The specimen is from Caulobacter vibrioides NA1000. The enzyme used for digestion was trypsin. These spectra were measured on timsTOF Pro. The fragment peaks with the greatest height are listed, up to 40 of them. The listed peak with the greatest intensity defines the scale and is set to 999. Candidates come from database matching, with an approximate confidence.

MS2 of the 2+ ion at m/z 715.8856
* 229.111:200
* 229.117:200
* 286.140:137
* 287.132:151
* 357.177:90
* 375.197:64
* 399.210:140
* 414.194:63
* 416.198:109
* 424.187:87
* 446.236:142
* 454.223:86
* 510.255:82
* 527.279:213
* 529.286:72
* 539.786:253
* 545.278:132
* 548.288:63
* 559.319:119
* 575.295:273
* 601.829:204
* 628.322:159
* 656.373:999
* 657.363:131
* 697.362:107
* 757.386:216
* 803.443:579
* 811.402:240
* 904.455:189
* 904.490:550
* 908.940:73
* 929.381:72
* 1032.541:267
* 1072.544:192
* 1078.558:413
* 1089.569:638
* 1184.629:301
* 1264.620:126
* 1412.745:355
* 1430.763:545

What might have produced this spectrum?
1. IDIGQTFPLAEAR (prob. 0.99)

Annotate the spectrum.
* 229.117 = b2
* 286.140 = int. DIG
* 287.132 = int. GQT
* 375.197 = y3
* 446.236 = y4
* 510.255 = b5-NH3
* 527.279 = b5
* 545.278 = y10 2+
* 559.319 = y5
* 601.829 = y11 2+
* 628.322 = b6
* 656.373 = y6
* 757.386 = b7-H2O
* 803.443 = y7
* 904.490 = y8
* 1032.541 = y9
* 1072.544 = y10-NH3
* 1089.569 = y10
* 1184.629 = y11-H2O
* 1430.763 = parent

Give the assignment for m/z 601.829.
The peak at m/z 601.829 is assigned to y11 2+, which represents the last 11 residues (IGQTFPLAEAR), charge 2+.

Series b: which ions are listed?
b2, b5 and b6.